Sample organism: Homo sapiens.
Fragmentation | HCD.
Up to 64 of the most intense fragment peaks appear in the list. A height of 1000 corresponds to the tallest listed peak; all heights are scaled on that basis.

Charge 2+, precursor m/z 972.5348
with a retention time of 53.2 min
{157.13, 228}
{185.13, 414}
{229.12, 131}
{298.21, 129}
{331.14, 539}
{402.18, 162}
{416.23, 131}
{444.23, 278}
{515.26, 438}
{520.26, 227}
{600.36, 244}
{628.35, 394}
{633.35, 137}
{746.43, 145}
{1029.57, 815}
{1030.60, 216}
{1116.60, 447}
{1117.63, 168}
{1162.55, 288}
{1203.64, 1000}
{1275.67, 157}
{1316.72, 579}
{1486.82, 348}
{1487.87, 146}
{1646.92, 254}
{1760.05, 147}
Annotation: 520.26 y4 | 633.35 y5 +L | 746.43 y6 +L | 1029.57 y9 +PSV | 1116.60 y10 +S | 1203.64 y11 +S | 1316.72 y12 +L | 1486.82 y14 +GL | 185.13 b2 +AI | 298.21 b3 +I | 515.26 b5 +C[Carbamidomethyl]G | 628.35 b6 +L | 157.13 a2 | 331.14 internal-IC[Carbamidomethyl]G | 444.23 internal-IIC[Carbamidomethyl]G
Candidate peptides:
  AIIC[Carbamidomethyl]GLLSSPSVLLC[Carbamidomethyl]NVK 0.99
Modifications: carbamidomethylation on C4 and carbamidomethylation on C15 | Formula: C85H150N22O25S2 | Precursor error: -1.7 ppm | Intensity explained: 75% | Bonds covered: 11 of 17 | From protein: Thyroglobulin (TG, P01266) | Protein positions: 1746-1763 | Measured neutral mass: 1943.055 Da | Residues the ladder does not order: A1-I2, P10-V12, C15-K18